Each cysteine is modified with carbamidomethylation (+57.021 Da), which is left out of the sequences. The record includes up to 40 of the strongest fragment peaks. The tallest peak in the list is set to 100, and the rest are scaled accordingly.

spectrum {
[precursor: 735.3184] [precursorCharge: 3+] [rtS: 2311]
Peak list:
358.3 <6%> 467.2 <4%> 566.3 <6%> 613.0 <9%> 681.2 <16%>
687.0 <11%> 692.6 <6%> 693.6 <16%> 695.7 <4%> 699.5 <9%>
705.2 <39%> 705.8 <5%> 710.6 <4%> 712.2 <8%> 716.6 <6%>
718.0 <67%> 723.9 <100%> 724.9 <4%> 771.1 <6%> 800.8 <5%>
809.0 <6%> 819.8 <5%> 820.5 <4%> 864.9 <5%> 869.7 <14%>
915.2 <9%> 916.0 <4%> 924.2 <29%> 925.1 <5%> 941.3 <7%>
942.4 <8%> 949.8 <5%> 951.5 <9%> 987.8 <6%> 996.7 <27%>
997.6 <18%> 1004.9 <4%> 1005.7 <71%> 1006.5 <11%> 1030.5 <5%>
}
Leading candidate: GHYTEGAELIDSVLDVCCK + a calcium ion in place of two protons (+37.947 Da) (site open)
Match confidence: good, 90%
Also possible: none close
Organism: Trypanosoma brucei | Measured neutral mass: 2202.933 Da
Labelled peaks:
467.2	y3
566.3	y4
681.2	y5
809.0	y14^2
924.2	y16^2
1005.7	y17^2
358.3	b3
613.0	b11^2
705.8	b13^2
869.7	b16^2
915.2	y16-H2O^2
996.7	b9 or y17-H2O^2

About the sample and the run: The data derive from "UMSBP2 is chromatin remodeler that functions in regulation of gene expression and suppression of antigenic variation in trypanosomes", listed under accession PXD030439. The sample under study is from Trypanosoma brucei. Sample conditions: material: cell lysate; treatment: affinity pull-down with TbUMSBP2 bait; extract: high-salt eluate, SDS-PAGE gel band, tryptic digest. The proteins had been digested by trypsin. The peptide ions were fragmented by CID; the mass spectrometer was LTQ Orbitrap. The fragment scans are low resolution (about ±0.5 m/z).